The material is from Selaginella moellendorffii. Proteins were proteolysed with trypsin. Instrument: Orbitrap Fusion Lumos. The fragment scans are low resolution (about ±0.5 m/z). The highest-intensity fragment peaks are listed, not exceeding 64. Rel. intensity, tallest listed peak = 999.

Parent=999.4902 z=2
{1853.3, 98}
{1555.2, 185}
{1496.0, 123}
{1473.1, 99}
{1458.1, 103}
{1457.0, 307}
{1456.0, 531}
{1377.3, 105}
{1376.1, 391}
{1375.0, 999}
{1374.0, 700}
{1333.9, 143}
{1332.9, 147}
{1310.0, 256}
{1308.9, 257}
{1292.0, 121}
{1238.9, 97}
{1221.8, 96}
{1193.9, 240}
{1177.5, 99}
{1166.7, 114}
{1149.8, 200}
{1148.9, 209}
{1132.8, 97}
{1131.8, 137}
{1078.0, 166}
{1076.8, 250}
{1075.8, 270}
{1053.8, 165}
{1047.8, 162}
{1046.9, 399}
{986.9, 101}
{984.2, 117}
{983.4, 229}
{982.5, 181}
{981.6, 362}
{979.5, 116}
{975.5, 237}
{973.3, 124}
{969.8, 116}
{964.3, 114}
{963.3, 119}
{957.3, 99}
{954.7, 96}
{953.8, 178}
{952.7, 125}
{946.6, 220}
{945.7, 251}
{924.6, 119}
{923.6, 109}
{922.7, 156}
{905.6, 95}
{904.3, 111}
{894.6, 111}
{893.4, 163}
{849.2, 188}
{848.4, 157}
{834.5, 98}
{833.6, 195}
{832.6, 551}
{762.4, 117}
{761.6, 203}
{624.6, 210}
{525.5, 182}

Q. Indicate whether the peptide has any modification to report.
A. No reportable modification.

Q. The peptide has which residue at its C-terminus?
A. Lysine (K).

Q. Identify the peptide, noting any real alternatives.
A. SNLEVFDFTIAEEDLQK
Confidence: 0.99

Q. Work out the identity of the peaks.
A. y6 761.6, y7 832.6, y8 945.7, y9 1046.9, y10 1193.9, y11 1308.9, y12 1456.0, y13 1555.2, b8 952.7, b9 1053.8, b10 1166.7, b13 1496.0, b5-H2O 525.5, b10-H2O 1148.9, y6 13C 762.4, y7 13C 833.6, y9 13C 1047.8, y11 13C 1310.0, y12 13C 1457.0